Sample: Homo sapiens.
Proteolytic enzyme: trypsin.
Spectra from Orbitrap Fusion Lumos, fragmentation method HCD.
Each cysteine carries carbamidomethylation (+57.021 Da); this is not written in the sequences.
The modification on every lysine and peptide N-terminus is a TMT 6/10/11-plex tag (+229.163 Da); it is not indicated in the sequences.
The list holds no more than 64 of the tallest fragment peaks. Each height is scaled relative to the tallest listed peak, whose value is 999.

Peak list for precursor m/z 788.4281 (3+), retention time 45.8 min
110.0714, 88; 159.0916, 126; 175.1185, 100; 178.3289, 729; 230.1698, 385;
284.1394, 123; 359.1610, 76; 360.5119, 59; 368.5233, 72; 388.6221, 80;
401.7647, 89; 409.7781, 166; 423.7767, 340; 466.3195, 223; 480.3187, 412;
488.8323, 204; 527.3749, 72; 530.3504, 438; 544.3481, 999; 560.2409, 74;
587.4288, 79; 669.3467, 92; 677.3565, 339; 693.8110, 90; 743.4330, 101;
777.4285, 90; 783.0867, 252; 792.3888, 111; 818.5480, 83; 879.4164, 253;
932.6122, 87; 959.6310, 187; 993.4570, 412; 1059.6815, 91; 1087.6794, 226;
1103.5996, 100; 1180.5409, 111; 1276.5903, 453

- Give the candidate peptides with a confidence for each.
  KTGTLQPWNSDSTLNSR
Confidence: 99%

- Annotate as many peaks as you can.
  {"159.09": "Imm-W", "175.12": "y1", "230.17": "tag ion", "284.14": "internal PW", "423.78": "b4 2+", "480.32": "b5 2+", "544.35": "b6 2+", "587.43": "b1", "677.36": "y6", "792.39": "y7", "879.42": "y8", "959.63": "b5", "993.46": "y9", "1087.68": "b6", "1276.59": "y11"}